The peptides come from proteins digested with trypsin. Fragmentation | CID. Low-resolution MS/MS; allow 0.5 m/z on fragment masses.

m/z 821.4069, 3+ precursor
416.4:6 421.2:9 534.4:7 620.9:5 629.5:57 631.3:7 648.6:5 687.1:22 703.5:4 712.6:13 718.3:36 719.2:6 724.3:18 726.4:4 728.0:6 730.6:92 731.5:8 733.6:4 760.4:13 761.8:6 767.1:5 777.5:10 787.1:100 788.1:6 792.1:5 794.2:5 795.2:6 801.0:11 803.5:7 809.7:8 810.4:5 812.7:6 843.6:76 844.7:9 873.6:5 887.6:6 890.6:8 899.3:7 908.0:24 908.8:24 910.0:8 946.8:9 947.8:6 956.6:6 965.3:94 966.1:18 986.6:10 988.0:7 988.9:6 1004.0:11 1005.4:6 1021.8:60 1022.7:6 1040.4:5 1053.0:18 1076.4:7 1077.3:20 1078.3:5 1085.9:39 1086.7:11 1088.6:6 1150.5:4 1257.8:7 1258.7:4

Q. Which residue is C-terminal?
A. Arginine [R].

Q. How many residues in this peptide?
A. 21 residues long.

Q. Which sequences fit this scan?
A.
1. YEQLNELLSDPDVVNDSDKLR | 99%

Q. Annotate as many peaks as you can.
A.
416.4	y3
421.2	b3
534.4	b4
629.5	y11++
631.3	b5-NH3
648.6	b5
687.1	y12++
724.3	y19+++
730.6	y13++
733.6	y6
760.4	b6-NH3
777.5	b6
787.1	y14++
843.6	y15++
890.6	b7
908.0	y16++
946.8	y8
947.8	y8 13C
965.3	y17++
986.6	b8-NH3
1021.8	y18++
1085.9	y19++
1257.8	y11
1258.7	y11 13C

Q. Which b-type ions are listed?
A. b3, b4, b5, b6 and b7.